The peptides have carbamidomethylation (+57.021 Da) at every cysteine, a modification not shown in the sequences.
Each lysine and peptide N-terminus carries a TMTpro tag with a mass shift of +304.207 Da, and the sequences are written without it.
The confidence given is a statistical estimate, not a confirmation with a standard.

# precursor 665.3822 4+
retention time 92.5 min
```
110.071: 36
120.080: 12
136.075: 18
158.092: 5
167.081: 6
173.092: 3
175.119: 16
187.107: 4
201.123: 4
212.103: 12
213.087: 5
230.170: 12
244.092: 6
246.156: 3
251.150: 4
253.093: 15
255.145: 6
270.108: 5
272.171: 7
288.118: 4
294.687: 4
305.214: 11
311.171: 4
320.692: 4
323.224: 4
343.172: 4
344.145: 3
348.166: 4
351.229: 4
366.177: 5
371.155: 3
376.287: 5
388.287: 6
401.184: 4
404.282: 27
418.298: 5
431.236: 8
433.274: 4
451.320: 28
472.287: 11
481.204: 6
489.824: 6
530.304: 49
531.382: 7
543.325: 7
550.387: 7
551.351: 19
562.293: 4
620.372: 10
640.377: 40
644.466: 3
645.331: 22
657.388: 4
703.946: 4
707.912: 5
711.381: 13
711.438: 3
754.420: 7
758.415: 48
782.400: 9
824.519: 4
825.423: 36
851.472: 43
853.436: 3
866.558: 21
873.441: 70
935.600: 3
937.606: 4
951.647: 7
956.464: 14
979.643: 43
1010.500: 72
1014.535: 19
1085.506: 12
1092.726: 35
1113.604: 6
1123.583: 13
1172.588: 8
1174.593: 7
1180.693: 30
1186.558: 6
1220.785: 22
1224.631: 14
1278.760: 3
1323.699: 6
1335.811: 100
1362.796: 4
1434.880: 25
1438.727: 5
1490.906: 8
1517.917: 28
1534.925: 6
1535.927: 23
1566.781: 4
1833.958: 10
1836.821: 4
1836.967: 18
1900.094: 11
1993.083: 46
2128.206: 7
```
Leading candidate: KEIIQDVTLHDLDVANAR
Confidence: 0.99
Other possibilities: none
Modifications: only the fixed ones | Elemental formula: C104[13C]14H198N28[15N]4O36 | Monoisotopic mass: 2657.4998 Da | Precursor mass error: -0.0 ppm | Matched intensity: 52% | Stretches of unproven order: K1-E2, A15-N16
Peak labels: 110.071 H immonium | 158.092 y1-NH3+ | 175.119 y1+ | 201.123 VT internal | 244.092 QD internal | 246.156 y2+ | 251.150 LH internal | 253.093 HD internal | 305.214 tag ion | 343.172 y3-NH3+ | 344.145 DLD internal | 366.177 LHD internal | 431.236 y4+ | 481.204 HDLD internal | 530.304 y5+ | 562.293 y10++ | 645.331 y6+ | 758.415 y7+ | 866.558 b2+ | 873.441 y8+ | 951.647 a3+ | 979.643 b3+ | 1010.500 y9+ | 1092.726 b4+ | 1123.583 y10+ | 1220.785 b5+ | 1224.631 y11+ | 1323.699 y12+ | 1335.811 b6+ | 1434.880 b7+ | 1438.727 y13+ | 1517.917 b8-H2O+ | 1535.927 b8+ | 1566.781 y14+

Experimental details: Biological source: Mus musculus. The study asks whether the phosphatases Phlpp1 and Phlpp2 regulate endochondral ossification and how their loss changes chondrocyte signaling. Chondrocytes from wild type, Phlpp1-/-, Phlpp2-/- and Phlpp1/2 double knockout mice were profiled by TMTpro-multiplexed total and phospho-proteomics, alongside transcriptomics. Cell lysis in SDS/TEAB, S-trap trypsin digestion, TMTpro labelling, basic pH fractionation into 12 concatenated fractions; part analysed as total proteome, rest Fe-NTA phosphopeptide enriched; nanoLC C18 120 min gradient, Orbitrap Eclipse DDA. Digestion enzyme: trypsin.